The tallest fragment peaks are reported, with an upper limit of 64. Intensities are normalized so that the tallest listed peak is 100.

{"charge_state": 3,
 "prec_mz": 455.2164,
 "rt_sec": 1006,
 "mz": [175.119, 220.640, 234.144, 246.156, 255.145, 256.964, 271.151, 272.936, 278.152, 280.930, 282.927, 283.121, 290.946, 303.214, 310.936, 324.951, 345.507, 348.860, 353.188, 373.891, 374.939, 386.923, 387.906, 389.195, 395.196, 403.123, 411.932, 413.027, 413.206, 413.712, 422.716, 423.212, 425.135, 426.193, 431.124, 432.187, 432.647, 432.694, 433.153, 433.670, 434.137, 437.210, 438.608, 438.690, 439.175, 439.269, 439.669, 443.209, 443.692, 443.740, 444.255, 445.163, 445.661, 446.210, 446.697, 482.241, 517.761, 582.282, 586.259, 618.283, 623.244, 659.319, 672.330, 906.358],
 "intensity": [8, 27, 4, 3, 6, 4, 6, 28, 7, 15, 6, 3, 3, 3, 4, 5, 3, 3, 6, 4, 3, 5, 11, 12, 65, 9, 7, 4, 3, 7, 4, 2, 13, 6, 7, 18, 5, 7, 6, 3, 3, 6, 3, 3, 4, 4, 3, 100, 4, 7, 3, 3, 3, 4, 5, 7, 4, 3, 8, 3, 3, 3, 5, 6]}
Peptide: EAEAHAAEDHKR [high]
Modifications: none
Calculated mass: 1362.6276 Da
Matched intensity: 15%
Bond coverage: 8 of 11
Measured neutral mass: 1362.627 Da
Assigned peaks: 175.119 is y1+, 303.214 is y2+, 220.640 is y3++, 278.152 is y4++, 413.712 is y7++, 482.241 is y8++, 517.761 is y9++, 345.507 is y9+++, 582.282 is y10++, 906.358 is b9-H2O+, 586.259 is b11-H2O++

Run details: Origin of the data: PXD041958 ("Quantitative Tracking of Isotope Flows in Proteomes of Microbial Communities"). Chemoautotrophic acid mine drainage biofilms grown in laboratory bioreactors with (15NH4)2SO4 as nitrogen source; whole-cell protein extract digested and analysed by LC-MS/MS on an LTQ Orbitrap Velos with Orbitrap MS2. Experimental condition: organism: acid mine drainage microbial community; material: biofilm; time: time point 0; setting: laboratory bioreactor, 40 °C, aerobic. Protein cleavage by trypsin. Note that the data were acquired on LTQ Orbitrap Velos with CID fragmentation.